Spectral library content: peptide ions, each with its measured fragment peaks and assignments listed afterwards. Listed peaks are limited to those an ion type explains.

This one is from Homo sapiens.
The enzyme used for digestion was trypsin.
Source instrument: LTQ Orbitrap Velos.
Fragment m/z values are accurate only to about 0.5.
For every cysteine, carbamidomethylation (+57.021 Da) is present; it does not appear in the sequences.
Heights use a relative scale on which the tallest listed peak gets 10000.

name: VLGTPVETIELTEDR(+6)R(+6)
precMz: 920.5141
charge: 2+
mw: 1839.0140
peak_mz: [325.2, 343.2, 458.3, 522.2, 549.3, 572.7, 671.3, 678.4, 726.6, 735.2, 783.4, 801.4, 805.5, 814.5, 910.6, 911.6, 1021.4, 1022.5, 1026.5, 1039.5, 1126.5, 1127.5, 1128.4, 1134.6, 1144.5, 1256.5, 1257.5, 1452.6, 1453.6, 1479.6, 1480.6, 1497.6, 1498.6, 1659.7, 1660.7]
intensity: [919, 3445, 394, 371, 425, 819, 602, 688, 805, 3342, 1396, 1509, 1400, 3613, 2791, 10000, 867, 475, 443, 592, 814, 1810, 727, 569, 1125, 874, 417, 2205, 830, 960, 679, 1514, 1092, 634, 525]
assignment: ["y2-H2O", "y2", "y3", "y8²⁺", "b6-H2O", "y9²⁺", "y5-NH3", "b7-H2O", "y12-H2O²⁺", "y12²⁺", "y6-H2O", "y6", "y14-H2O²⁺", "y14²⁺", "b9", "p-H2O²⁺", "b10-H2O", "b10-H2O iso1", "y8-NH3", "b10", "y9-H2O", "y9-NH3", "y9-NH3 iso1", "b11-H2O", "y9", "y10-NH3", "y10-NH3 iso1", "y12-NH3", "y12-NH3 iso1", "b14-H2O", "b14-H2O iso1", "b14", "b14 iso1", "b15", "b15 iso1"]
Reliability: 0.99

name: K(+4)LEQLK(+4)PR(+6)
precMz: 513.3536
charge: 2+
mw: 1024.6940
peak_mz: [181.0, 228.1, 229.1, 246.1, 278.1, 357.2, 375.2, 390.6, 410.2, 447.3, 504.5, 523.3, 599.3, 616.3, 633.3, 651.4, 652.4, 748.4, 749.4, 763.4, 780.4, 781.4, 845.5, 893.5, 894.5]
intensity: [285, 168, 172, 327, 2084, 542, 633, 967, 1473, 5264, 10000, 1155, 464, 623, 264, 2438, 802, 1168, 539, 252, 3965, 1442, 150, 2489, 1133]
assignment: ["y1", "b2-H2O", "b2-NH3", "b2", "y2", "b3-H2O", "b3", "y6²⁺", "y3", "y7²⁺", "p-H2O²⁺", "y4", "b5-NH3", "b5", "y5-H2O", "y5", "y5 iso1", "b6", "b6 iso1", "y6-NH3", "y6", "y6 iso1", "b7", "y7", "y7 iso1"]
Reliability: 0.99

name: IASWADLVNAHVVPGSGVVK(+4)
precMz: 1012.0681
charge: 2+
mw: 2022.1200
peak_mz: [629.3, 644.3, 645.3, 647.3, 648.3, 690.5, 746.4, 747.5, 783.5, 845.4, 876.5, 1041.3, 1053.6, 1054.5, 1167.6, 1178.5, 1179.5, 1266.6, 1277.5, 1278.5, 1359.6, 1360.5, 1376.6, 1377.6, 1494.7]
intensity: [454, 1667, 801, 5420, 670, 449, 2295, 665, 495, 1660, 559, 796, 965, 590, 2620, 1724, 770, 1704, 3291, 1761, 604, 460, 10000, 5171, 684]
assignment: ["y7-H2O", "b6", "b6 iso1", "y7", "y7 iso1", "y14²⁺", "y8", "y8 iso1", "y16²⁺", "y9", "y17²⁺", "b10", "y11", "y11 iso1", "y12", "b11", "b11 iso1", "y13", "b12", "b12 iso1", "b13-NH3", "b13-NH3 iso1", "b13", "b13 iso1", "y15"]
Reliability: 0.99